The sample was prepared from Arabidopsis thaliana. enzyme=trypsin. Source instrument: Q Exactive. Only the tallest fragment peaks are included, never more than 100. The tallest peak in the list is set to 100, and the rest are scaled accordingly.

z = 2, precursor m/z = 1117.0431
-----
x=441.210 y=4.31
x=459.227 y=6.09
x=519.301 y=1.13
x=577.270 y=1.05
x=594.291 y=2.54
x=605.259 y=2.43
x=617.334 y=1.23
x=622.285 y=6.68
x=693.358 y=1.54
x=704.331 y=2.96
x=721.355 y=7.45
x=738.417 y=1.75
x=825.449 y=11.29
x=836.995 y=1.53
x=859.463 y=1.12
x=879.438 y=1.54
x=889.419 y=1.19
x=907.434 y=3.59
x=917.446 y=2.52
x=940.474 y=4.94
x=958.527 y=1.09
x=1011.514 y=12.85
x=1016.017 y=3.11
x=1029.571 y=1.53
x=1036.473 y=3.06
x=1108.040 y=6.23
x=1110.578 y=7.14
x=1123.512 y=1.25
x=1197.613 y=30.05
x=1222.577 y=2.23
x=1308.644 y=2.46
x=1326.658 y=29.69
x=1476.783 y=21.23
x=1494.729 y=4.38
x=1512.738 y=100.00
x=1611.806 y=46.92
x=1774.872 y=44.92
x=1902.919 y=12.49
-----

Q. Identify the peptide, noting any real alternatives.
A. SDKQYVWESVADSSSYLIR
Confidence: confident

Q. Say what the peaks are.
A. y13 1512.738, y14 1611.806, y15 1774.872, y11 1197.613, y12 1326.658, y9 1011.514, y16 1902.919, y7 825.449, b6 721.355, y10 1110.578, b5 622.285, precursor-H2O^2 1108.040, y8 940.474, y13-H2O 1494.729, b4-H2O 441.210, b7 907.434, y17^2 1016.017, b8 1036.473, b6-NH3 704.331, a5 594.291, y12-H2O 1308.644, b5-NH3 605.259, b10 1222.577, y6 738.417, a6 693.358, a7 879.438, b9 1123.512, b7-H2O 889.419

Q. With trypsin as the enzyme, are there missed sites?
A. Missed sites: 1, after K3.

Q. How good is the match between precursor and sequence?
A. Using the theoretical m/z of 1117.0422, one obtains an error of +0.8 ppm.

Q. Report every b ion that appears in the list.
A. b5, b6, b7, b8, b9 and b10.

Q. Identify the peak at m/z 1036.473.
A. Peak at m/z 1036.473, assigned b8: the first 8 residues (SDKQYVWE), charge 1+.